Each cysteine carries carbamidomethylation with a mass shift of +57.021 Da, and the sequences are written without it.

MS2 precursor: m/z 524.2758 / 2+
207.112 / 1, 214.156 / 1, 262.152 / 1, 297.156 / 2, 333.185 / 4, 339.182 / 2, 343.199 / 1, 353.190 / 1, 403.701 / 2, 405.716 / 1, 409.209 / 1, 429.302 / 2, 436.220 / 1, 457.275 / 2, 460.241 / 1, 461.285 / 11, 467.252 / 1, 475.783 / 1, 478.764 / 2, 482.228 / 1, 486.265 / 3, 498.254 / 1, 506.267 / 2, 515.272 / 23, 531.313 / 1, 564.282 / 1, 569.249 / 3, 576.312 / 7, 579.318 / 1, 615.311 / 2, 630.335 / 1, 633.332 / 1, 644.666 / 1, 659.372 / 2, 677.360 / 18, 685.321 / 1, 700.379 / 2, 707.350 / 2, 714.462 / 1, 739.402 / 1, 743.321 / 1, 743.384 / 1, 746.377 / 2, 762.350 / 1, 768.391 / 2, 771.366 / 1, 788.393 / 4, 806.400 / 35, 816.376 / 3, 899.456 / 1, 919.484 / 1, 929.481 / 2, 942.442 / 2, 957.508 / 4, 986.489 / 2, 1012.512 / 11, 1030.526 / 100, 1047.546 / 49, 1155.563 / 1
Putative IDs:
* QIETDKASR | very high, 99%
Chemical formula: C42H74N14O17 | Calculated mass: 1046.5356 Da | Share of listed intensity explained: 49% | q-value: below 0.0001 | Precursor neutral mass: 1046.537 Da | Residues whose order the peaks leave open: S8-R9
Identified fragments: a2 (214.16); y2 (262.15); y3 (333.19); y6++ (339.18); a3 (343.20); y7++ (403.70); y8++ (460.24); y4 (461.29); precursor-H2O++ (515.27); b5-H2O (569.25); y5 (576.31); y6 (677.36); b7-H2O (768.39); y7-H2O (788.39); y7 (806.40); y8 (919.48); precursor (1047.55)

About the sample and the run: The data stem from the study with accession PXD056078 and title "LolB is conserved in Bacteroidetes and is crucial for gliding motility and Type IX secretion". The biological material was derived from Flavobacterium johnsoniae. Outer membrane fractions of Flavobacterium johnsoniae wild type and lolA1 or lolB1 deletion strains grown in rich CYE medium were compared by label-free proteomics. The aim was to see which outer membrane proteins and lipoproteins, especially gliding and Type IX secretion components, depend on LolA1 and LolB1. Cleavage enzyme: trypsin. Data acquired on timsTOF Pro.